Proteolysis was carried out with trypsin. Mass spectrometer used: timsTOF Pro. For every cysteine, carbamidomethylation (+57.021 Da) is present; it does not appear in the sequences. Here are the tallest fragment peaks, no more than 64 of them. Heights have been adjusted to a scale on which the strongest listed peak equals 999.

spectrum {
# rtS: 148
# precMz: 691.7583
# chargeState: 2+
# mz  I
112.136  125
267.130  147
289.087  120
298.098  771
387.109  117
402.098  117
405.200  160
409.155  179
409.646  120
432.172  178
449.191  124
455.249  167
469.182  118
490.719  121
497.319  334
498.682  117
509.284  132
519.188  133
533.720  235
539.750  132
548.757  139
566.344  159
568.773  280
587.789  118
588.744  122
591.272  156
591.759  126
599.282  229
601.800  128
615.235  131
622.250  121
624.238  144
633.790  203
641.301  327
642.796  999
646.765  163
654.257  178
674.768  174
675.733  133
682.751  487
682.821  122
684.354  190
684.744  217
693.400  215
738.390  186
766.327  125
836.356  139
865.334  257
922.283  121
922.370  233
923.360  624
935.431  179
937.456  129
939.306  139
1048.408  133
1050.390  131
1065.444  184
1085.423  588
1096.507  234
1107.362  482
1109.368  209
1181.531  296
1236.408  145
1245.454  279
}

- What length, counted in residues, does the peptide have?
  Residues: 11.

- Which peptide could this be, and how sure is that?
  HCYGENGCEEK (99%)

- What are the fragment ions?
  - 298.098: b2
- 405.200: y3
- 409.646: b7²⁺
- 622.250: y5
- 682.751: p-H2O²⁺
- 865.334: y7
- 922.370: y8
- 1085.423: y9
- 1107.362: b9
- 1236.408: b10
- 1245.454: y10

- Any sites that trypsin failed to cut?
  Missed sites: 0.

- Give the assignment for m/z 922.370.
  Ion: y8. m/z: 922.370. Corresponds to the last 8 residues (GENGCEEK), charge 1+.